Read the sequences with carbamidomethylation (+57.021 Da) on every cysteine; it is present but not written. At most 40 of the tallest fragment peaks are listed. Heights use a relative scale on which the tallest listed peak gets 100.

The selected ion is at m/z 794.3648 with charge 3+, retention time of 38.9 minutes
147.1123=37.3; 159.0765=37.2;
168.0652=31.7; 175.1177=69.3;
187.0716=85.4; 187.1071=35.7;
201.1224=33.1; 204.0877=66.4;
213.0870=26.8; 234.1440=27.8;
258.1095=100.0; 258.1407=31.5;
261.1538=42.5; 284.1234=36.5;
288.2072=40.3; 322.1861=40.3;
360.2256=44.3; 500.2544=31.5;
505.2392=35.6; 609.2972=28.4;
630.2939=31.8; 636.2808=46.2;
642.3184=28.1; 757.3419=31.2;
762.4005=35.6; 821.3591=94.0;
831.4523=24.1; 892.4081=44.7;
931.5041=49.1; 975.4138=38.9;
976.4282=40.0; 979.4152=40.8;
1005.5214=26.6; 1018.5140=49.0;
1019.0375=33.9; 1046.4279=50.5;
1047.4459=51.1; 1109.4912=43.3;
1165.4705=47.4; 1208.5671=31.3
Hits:
1) GEAVAASGAAAAAAFGESAGQMSNER [90%]
Formula: C96H153N31O38S; Error: +0.5 ppm; Bonds covered: 9 of 25
Ion assignments: 175.12 [y1], 505.24 [y4], 636.28 [y5], 821.36 [y7], 892.41 [y8], 979.42 [y9], 1165.47 [y11], 187.07 [b2], 258.11 [b3], 159.08 [a2]

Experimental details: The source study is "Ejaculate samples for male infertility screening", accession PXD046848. Biological source: Homo sapiens. Experimental condition: material: seminal plasma; clinical group: healthy normozoospermic fertile. Proteins were digested with trypsin. Which instrument? Q Exactive HF.